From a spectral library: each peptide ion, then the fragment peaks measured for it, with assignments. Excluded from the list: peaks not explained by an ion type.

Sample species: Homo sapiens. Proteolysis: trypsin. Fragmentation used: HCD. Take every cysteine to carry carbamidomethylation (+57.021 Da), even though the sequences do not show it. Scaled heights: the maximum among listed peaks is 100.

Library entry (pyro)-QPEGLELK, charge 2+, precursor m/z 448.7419
688.3892[32] (y6)
670.3815[36] (y6-18)
559.3479[48] (y5)
395.1579[34] (b4)
389.2415[46] (y3)
371.2304[67] (y3-18)
338.1369[36] (b3)
300.1569[15] (internal EGL)
260.1981[62] (y2)
209.0929[100] (b2)
181.0980[58] (a2)
147.1136[52] (y1)
130.0870[32] (y1-17)
129.1029[46] (y1-18)
Match confidence: 99%

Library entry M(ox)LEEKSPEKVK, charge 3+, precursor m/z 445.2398
687.4030[27] (y6)
600.3711[55] (y5)
537.2943[7] (y9(2+))
528.2898[24] (y9-18(2+))
503.3185[14] (y4)
463.7688[8] (y8-18(2+))
454.2653[20] (internal PEKV)
423.9059[34] (precursor-64(3+))
374.2758[17] (y3)
355.1972[18] (internal PEK)
326.1705[8] (b3-64)
300.6894[40] (y5(2+))
291.6839[14] (y5-18(2+))
261.1269[11] (b2)
246.1812[20] (y2)
233.1318[39] (a2)
227.1030[9] (internal PE)
197.1283[8] (b2-64)
147.1128[31] (y1)
130.0862[18] (y1-17)
129.1022[100] (y1-18)
Match confidence: 99%

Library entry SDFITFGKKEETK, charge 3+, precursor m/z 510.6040
1067.5835[31] (y9)
966.5346[21] (y8)
819.4584[31] (y7)
721.8826[21] (y12(2+))
664.3668[97] (y11(2+))
655.3608[14] (y11-18(2+))
590.8361[47] (y10(2+))
581.8304[16] (y10-18(2+))
534.2931[87] (y9(2+))
525.2867[16] (y9-18(2+))
483.7697[28] (y8(2+))
350.1371[14] (b3)
261.1613[12] (internal FI)
248.1620[31] (y2)
233.1663[42] (internal FI-28)
203.0676[46] (b2)
175.0725[41] (a2)
147.1137[16] (y1)
129.1032[50] (y1-18)
120.0817[100] (imm. F)
Match confidence: 99%

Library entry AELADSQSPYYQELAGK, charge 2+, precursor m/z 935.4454
1370.6621[13] (y12)
1283.6409[7] (y11)
1266.5950[10] (y11-17)
1155.5713[51] (y10)
1068.5405[82] (y9)
971.4850[10] (y8)
808.4227[27] (y7)
794.3744[19] (internal PYYQEL)
681.2899[26] (internal PYYQE)
645.3588[21] (y6)
628.3308[9] (y6-17)
552.2460[14] (internal PYYQ)
517.2991[19] (y5)
499.2864[8] (y5-18)
424.1880[10] (internal PYY)
421.1724[9] (internal YQE)
388.2561[23] (y4)
385.2095[15] (b4)
314.1719[64] (b3)
300.1563[22] (internal LAD)
292.1305[9] (internal YQ)
275.1720[30] (y3)
261.1239[11] (internal PY)
233.1290[7] (internal PY-28)
216.0984[11] (internal SQ)
204.1348[29] (y2)
201.0873[100] (b2)
185.1289[17] (internal LA)
173.0923[35] (a2)
147.1131[11] (y1)
136.0761[10] (imm. Y)
129.1025[13] (y1-18)
Match confidence: 99%

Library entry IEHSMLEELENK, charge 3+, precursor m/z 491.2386
761.3601[25] (y6)
743.3529[31] (y6-18)
632.3228[58] (y5)
614.3087[24] (y5-18)
598.2612[79] (b5)
580.2506[55] (b5-18)
503.2810[83] (y4)
467.2243[22] (b4)
449.2117[15] (b4-18)
390.1965[37] (y3)
372.1855[58] (y3-18)
261.1545[100] (y2)
244.1291[13] (y2-17)
243.1331[36] (b2)
215.1378[30] (a2)
147.1122[38] (y1)
130.0857[14] (y1-17)
129.1016[99] (y1-18)
110.0712[35] (imm. H)
Match confidence: 99%

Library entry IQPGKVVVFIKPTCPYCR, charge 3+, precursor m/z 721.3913
1539.7787[10] (y12)
1440.7118[17] (y11)
1341.6423[24] (y10)
1194.5703[14] (y9)
1081.4866[28] (y8)
961.0090[26] (y16(2+))
953.3910[100] (y7)
856.3334[7] (y6)
819.9275[7] (y13(2+))
770.3890[7] (y12(2+))
755.2897[8] (y5)
641.0071[8] (y16(3+))
595.2632[14] (y4)
580.3795[17] (internal PGKVVV)
541.2464[9] (y8(2+))
481.3114[19] (internal PGKVV)
477.2010[13] (y7(2+))
382.2428[19] (internal PGKV)
283.1749[22] (internal PGK)
242.1486[17] (b2)
225.1225[8] (b2-17)
175.1185[7] (y1)
Match confidence: 99%